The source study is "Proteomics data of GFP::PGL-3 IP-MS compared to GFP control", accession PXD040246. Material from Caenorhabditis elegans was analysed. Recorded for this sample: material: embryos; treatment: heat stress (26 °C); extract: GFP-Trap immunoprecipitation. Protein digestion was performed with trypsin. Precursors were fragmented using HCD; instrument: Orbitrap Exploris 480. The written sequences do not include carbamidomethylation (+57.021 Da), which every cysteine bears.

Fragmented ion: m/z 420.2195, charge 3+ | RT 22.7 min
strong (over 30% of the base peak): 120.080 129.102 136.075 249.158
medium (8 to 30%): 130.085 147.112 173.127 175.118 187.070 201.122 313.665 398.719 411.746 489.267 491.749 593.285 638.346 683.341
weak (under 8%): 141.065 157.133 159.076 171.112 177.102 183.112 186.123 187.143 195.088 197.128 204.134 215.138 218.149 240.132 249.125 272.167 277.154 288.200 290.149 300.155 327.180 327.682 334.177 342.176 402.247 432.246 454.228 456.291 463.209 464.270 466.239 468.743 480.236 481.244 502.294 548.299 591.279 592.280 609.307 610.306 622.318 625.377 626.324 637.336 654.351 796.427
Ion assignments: {"147.112": "y1 +K", "218.149": "y2 +A", "432.246": "y4 +VS[Formyl]", "489.267": "y5 +G", "626.324": "y6 +H", "313.665": "y6^2", "683.341": "y7 +G", "342.176": "y7^2", "796.427": "y8 +I", "398.719": "y8^2", "491.749": "y10^2 +GE", "548.299": "y11^2 +I", "277.154": "b2 +YI", "334.177": "b3 +G", "129.102": "y1-H2O", "130.085": "y1-NH3", "201.122": "y2-NH3", "609.307": "y6-NH3", "454.228": "y9-H2O^2", "249.158": "a2", "159.076": "internal-GE-CO", "171.112": "internal-IG", "187.070": "internal-GE", "195.088": "internal-GH", "300.155": "internal-IGE", "136.075": "Imm-Y"}
Sequence: YIGEIGHGVS[Formyl]AK
Match confidence: 85%
Modifications: formylation on S10
Chemical formula: C56H87N15O18
Error: +1.0 ppm
Explained intensity: 61%
Backbone bonds with an ion: 10 of 11
From protein: 60S ribosomal protein L32 (rpl-32, Q22716)
Taxon: Caenorhabditis elegans
Neutral mass: 1257.637 Da
Order not fixed by the main ion series: V9-S10